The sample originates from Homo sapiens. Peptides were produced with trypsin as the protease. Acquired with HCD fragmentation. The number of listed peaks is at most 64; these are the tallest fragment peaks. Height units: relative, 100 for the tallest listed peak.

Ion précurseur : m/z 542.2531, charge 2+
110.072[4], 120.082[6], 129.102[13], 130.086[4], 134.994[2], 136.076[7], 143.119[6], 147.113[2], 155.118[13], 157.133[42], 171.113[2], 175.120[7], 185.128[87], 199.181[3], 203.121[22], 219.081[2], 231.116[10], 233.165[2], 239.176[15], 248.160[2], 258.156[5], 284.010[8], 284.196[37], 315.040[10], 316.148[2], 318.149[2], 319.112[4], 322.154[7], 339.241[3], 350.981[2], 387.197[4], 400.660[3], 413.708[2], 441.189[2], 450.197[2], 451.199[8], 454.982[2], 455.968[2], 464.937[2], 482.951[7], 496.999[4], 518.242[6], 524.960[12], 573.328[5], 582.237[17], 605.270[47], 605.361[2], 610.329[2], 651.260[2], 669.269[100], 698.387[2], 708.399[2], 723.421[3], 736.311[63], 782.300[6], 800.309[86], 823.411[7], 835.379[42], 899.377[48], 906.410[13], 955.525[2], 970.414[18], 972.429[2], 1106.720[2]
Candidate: LAVMSMEM(ox)R (confidence 99%)
PTMs: oxidation on M8; Matched intensity: 79%; Backbone bonds with an ion: 8 of 8; From protein: Transformation/transcription domain-associated protein (TRRAP, Q9Y4A5); Residues: 2335-2343; Precursor neutral mass: 1082.492 Da
Fragment annotation:
- y5, 669.269
- b2, 185.128
- y6, 800.309
- y6-CH4SO, 736.311
- y7, 899.377
- y5-CH4SO, 605.270
- y7-CH4SO, 835.379
- a2, 157.133
- b3, 284.196
- internal VM-CO, 203.121
- y8, 970.414
- y4, 582.237
- internal VM, 231.116
- y3, 451.199
- y1, 175.120
- y2, 322.154
- y4-CH4SO, 518.242
- internal AV-CO, 143.119
- y6-H2O, 782.300
- y2-CH4SO, 258.156
- y3-CH4SO, 387.197
- y6++, 400.660
- internal AV, 171.113
- internal MS, 219.081
- internal VMS, 318.149
- y7-H2O++, 441.189
- y7++, 450.197
- y5-H2O, 651.260